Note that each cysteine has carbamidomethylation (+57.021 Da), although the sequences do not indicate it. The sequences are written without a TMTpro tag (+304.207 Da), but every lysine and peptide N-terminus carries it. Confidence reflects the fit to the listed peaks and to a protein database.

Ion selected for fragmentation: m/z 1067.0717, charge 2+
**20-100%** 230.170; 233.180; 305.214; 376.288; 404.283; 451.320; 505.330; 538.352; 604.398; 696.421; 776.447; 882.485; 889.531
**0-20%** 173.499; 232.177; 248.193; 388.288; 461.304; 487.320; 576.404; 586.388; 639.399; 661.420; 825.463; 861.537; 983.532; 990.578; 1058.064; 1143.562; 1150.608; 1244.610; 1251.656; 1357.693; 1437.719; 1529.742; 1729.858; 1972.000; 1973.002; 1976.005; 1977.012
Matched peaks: y1 (451.320), y2 (538.352), y3 (639.399), y4 (696.421), y5 (825.463), y6 (882.485), y7 (983.532), y8 (1143.562), y9 (1244.610), y10 (1357.693), y12 (1529.742), y14 (1729.858), b1 (404.283), b2 (505.330), b3 (604.398), b4 (661.420), b5 (776.447), b6 (889.531), b7 (990.578), b8 (1150.608), b9 (1251.656), b11 (1437.719), b2-H2O (487.320), b3-H2O (586.388), a1 (376.288), a3 (576.404), a6 (861.537), precursor-H2O++ (1058.064), intact tag (305.214)
Top candidate: VTVGDITCTGEGTSK
Reliability: high
Mods: only the fixed ones | Monoisotopic mass: 2132.1280 Da | Explained intensity: 85% | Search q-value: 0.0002 | Source protein: Interferon-inducible double-stranded RNA-dependent protein kinase activator A (Prkra, Q4V8C7) | Position in protein: 70-84 | Organism: Rattus norvegicus | Precursor neutral mass: 2132.129 Da

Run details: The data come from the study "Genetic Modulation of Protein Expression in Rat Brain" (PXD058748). The sample analysed here came from Rattus norvegicus. Conditions of this sample: material: whole brain. The digestion used trypsin. How were the spectra acquired? On Orbitrap Fusion, using HCD.